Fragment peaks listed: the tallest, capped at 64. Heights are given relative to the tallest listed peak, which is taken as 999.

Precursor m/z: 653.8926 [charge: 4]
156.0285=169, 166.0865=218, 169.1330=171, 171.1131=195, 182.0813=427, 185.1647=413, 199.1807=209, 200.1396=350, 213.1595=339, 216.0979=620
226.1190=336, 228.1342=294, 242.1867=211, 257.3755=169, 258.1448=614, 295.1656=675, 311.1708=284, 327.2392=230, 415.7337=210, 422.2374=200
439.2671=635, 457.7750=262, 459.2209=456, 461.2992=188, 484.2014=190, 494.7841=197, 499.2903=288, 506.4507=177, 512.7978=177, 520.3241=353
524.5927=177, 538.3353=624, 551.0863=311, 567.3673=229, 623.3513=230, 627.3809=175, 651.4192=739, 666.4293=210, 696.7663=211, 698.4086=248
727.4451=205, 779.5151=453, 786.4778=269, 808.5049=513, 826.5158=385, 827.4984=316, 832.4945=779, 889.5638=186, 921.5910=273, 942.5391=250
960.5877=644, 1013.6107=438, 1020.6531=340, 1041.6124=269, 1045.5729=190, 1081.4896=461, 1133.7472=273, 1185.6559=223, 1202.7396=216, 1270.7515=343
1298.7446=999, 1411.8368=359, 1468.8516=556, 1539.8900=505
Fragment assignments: y1 +Y 182.0813, y2 +L 295.1656, y7 832.4945, y8 +K 960.5877, y15^2+ 786.4778, b2 +SQ 216.0979, b4 +KD 459.2209, b8 942.5391, b9 +V 1041.6124, b11 +SG 1185.6559, b12 +I 1298.7446, b13 +L 1411.8368, b14 +G 1468.8516, b15 +A 1539.8900, y16-NH3^2+ 827.4984, b9-NH3^2+ 512.7978, a9 1013.6107, a12 1270.7515, internal SGI 258.1448, internal PVN 311.1708, internal KPVN 439.2671, internal PVNKV 538.3353, internal PVNKVL 651.4192
Match: SQKDKKNLVSGILGAIKPVNKVLY
Posterior probability: 99%
Other contenders: none
Mods: none | Theoretical neutral mass: 2611.5425 Da | Cleavages seen: 13 of 23 | Source protein: Glutamate dehydrogenase (gdh-1, Q23621) | Species: Caenorhabditis elegans | Measured neutral mass: 2611.541 Da | Order not fixed by the main ion series: S1-Q2, K3-D4, K5-L8, S10-G11, P18-V22

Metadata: The sample analysed here came from Caenorhabditis elegans. The sample: strain: syp-4::ha(ie29); gfp::cosa-1(meIs8); genotype: HA-tagged SYP-4, GFP-tagged COSA-1; material: meiotic nuclei from germline; time: young adult (48 hours after L1); medium: peptone-enriched nematode growth medium with E. coli OP50; treatment: bait: anti-HA antibody (SYP-4::HA); extract: anti-HA immunoprecipitation, in-gel digestion. Peptides were produced with chymotrypsin as the protease.